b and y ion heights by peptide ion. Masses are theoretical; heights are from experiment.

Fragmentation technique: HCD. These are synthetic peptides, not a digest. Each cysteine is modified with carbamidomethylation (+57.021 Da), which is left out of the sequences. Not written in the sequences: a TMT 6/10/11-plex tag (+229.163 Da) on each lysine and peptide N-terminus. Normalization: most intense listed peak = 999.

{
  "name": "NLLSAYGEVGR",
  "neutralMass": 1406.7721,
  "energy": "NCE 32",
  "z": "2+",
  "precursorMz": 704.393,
  "mz": [175.119, 232.140, 331.209, 344.213, 457.297, 460.251, 517.273, 570.381, 657.413, 680.336, 728.450, 751.373, 838.405, 891.514, 948.535, 951.489, 1064.573, 1077.578, 1176.646, 1233.668],
  "intensity": [529, 130, 919, 999, 909, 40, 190, 749, 450, 240, 659, 270, 869, 340, 290, 759, 480, 829, 160, 210],
  "assignment": ["y(1)", "y(2)", "y(3)", "b(1)", "b(2)", "y(4)", "y(5)", "b(3)", "b(4)", "y(6)", "b(5)", "y(7)", "y(8)", "b(6)", "b(7)", "y(9)", "y(10)", "b(8)", "b(9)", "b(10)"]
}

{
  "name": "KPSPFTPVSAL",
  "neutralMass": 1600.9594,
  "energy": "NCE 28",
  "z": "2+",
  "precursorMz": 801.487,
  "mz": [132.102, 203.139, 290.171, 486.292, 508.321, 558.845, 587.340, 587.428, 607.371, 656.905, 700.421, 735.940, 771.513, 831.461, 1116.682, 1312.803],
  "intensity": [10, 20, 60, 400, 110, 629, 50, 260, 50, 999, 819, 679, 60, 40, 280, 30],
  "assignment": ["y(1)", "y(2)", "y(3)", "y(5)", "b(5)^2", "b(6)^2", "y(6)", "b(1)", "b(7)^2", "b(8)^2", "b(9)^2", "b(10)^2", "b(3)", "y(8)", "b(6)", "b(8)"]
}

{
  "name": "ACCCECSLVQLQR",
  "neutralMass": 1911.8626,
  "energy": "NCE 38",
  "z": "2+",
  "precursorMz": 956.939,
  "mz": [175.119, 301.207, 303.178, 416.262, 461.238, 544.320, 621.269, 643.389, 756.473, 781.299, 843.505, 910.342, 1003.535, 1070.373, 1132.578, 1157.405, 1270.489, 1292.609, 1369.557, 1452.639, 1497.616, 1612.670, 1738.758],
  "intensity": [999, 819, 240, 280, 490, 370, 380, 210, 160, 240, 170, 480, 450, 270, 180, 599, 490, 220, 310, 140, 100, 180, 50],
  "assignment": ["y(1)", "b(1)", "y(2)", "y(3)", "b(2)", "y(4)", "b(3)", "y(5)", "y(6)", "b(4)", "y(7)", "b(5)", "y(8)", "b(6)", "y(9)", "b(7)", "b(8)", "y(10)", "b(9)", "y(11)", "b(10)", "y(12)", "b(12)"]
}

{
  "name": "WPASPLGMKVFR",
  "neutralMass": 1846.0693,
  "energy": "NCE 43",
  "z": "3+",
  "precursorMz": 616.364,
  "mz": [175.119, 322.187, 389.760, 416.250, 421.256, 455.281, 483.791, 513.302, 540.333, 584.339, 588.860, 632.376, 667.894, 671.371, 713.918, 716.421, 763.452, 778.514, 836.986, 881.508, 909.554, 938.530, 966.576, 1079.660, 1176.712, 1263.745, 1334.782, 1431.834],
  "intensity": [649, 110, 30, 999, 60, 40, 90, 30, 40, 270, 420, 300, 140, 440, 60, 989, 20, 50, 30, 30, 30, 40, 160, 60, 220, 80, 70, 100],
  "assignment": ["y(1)", "y(2)", "y(4)^2", "b(1)", "y(3)", "y(5)^2", "y(6)^2", "b(2)", "y(7)^2", "b(3)", "y(8)^2", "y(9)^2", "y(10)^2", "b(4)", "b(9)^2", "y(11)^2", "b(10)^2", "y(4)", "b(11)^2", "b(6)", "y(5)", "b(7)", "y(6)", "y(7)", "y(8)", "y(9)", "y(10)", "y(11)"]
}